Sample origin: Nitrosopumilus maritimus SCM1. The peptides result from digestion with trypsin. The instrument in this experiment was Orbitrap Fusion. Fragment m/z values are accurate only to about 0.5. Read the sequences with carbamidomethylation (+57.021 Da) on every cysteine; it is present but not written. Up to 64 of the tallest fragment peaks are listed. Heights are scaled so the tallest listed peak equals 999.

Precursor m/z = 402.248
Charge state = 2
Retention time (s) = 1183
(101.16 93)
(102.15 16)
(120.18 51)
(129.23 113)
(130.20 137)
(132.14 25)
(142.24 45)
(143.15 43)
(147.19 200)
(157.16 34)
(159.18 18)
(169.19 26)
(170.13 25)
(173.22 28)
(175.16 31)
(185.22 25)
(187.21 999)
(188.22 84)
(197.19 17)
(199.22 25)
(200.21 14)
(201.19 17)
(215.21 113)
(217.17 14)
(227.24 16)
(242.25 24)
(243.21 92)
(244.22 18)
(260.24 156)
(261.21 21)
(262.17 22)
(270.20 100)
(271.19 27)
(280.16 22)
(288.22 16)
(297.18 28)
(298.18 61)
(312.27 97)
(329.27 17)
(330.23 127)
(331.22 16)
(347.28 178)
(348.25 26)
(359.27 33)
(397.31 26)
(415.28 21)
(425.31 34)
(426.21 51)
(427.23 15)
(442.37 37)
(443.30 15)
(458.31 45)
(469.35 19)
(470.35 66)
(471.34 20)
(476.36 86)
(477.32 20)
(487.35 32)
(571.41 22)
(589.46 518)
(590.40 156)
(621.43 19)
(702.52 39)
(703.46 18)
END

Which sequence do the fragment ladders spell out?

The neutral mass is 802.481 Da for the 2+ precursor at m/z 402.248.

y series read C-terminus first; origin at water plus a proton (19.018):
y1 147.19: +128.17 = K/Q
y2 260.24: +113.05 = L/I
y3 347.28: +87.04 = S
y4 476.36: +129.08 = E
y5 589.46: +113.10 = L/I
y6 702.52: +113.06 = L/I
Gap from the last y ion to MH+: 100.97 = T

The matching peptide is TILESLK; 802.480 Da is its calculated mass. Telling L from I or K from Q takes more than these masses.

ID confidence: 99%
Peak identities: y(1) = 147.19, y(2) = 260.24, y(3) = 347.28, y(4) = 476.36, y(5) = 589.46, y(6) = 702.52, b(2) = 215.21, y(1)-H2O = 129.23, y(1)-NH3 = 130.20, y(2)-H2O = 242.25, y(2)-NH3 = 243.21, y(3)-NH3 = 330.23, y(4)-H2O = 458.31, y(5)-H2O = 571.41, a(2) = 187.21, y(4) 13C = 477.32, y(5) 13C = 590.40, y(6) 13C = 703.46